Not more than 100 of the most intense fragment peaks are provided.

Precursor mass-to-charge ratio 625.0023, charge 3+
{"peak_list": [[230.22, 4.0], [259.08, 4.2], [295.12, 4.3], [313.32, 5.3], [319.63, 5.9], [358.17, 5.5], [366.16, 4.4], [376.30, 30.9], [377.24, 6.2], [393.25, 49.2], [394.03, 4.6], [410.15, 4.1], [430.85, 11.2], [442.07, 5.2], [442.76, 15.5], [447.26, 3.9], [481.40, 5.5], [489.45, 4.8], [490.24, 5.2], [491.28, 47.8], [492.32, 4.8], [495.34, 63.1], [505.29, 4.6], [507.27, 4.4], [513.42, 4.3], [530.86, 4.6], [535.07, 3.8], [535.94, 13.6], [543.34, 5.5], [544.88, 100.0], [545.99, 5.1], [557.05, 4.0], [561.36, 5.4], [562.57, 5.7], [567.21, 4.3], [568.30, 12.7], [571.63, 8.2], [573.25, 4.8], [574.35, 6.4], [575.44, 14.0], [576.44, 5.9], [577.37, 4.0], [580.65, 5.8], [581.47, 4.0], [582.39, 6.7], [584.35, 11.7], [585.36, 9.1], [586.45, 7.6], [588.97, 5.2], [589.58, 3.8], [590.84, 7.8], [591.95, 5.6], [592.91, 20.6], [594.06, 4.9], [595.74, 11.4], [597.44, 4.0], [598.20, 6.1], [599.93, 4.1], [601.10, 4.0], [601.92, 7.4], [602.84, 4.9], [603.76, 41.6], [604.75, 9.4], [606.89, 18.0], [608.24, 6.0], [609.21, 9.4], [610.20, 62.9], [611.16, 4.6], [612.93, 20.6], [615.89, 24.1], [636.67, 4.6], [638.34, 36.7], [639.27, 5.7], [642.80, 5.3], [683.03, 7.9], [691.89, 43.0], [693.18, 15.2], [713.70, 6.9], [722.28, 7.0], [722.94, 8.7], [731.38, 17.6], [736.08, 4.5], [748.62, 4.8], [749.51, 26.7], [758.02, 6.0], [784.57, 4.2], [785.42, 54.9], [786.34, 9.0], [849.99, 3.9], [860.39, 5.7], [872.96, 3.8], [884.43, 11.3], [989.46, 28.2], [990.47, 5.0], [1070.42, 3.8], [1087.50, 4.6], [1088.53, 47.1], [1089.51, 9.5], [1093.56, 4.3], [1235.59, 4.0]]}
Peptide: (+229.16)-LVAAM(+15.99)EEVFM(+15.99)DK(+229.16)
ID confidence: 0.99
Mods: a TMT 6/10/11-plex tag on the N-terminus, oxidation on M5, oxidation on M10 and a TMT 6/10/11-plex tag on K12
Formula: C77[13C]8H139N15[15N]2O25S2
Calculated mass: 1871.9779 Da
Precursor mass error: +3.8 ppm
Share of listed intensity explained: 55%
Cleavages seen: 9 of 11
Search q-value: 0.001
Protein match: Deubiquitinating protein VCPIP1 (VCPIP1, Q96JH7)
Order not fixed by the main ion series: L1-A3
Labelled peaks: y1 (376.30), y1 iso1 (377.24), y4(2+) (393.25), b6(2+) (430.85), y5(2+) (442.76), y2 (491.28), y2 iso1 (492.32), b7(2+) or b3-H2O (495.34), y6(2+) (507.27), b3 (513.42), b8-H2O(2+) (535.94), b8(2+) (544.88), y7(2+) (571.63), b4 (584.35), b9-H2O(2+) (609.21), y3 (638.34), y3 iso1 (639.27), b10(2+) (691.89), b5 (731.38), b11(2+) (749.51), y4 (785.42), y4 iso1 (786.34), b6 (860.39), y5 (884.43), b7 (989.46), b7 iso1 (990.47), b8 (1088.53), b8 iso1 (1089.51), b9 (1235.59)

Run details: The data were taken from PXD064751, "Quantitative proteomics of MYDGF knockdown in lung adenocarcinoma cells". Species: Homo sapiens. Protein in TEABC, TCEP reduction, MMTS alkylation, trypsin digestion, TMT 6-plex labelling and pooling; SCX fractionation then nano reversed-phase C18 LC-MS/MS on an Orbitrap Fusion Lumos. The digest was prepared with trypsin. Acquisition details: instrument Orbitrap Fusion Lumos, fragmentation CID. Low-resolution MS/MS; allow 0.5 m/z on fragment masses.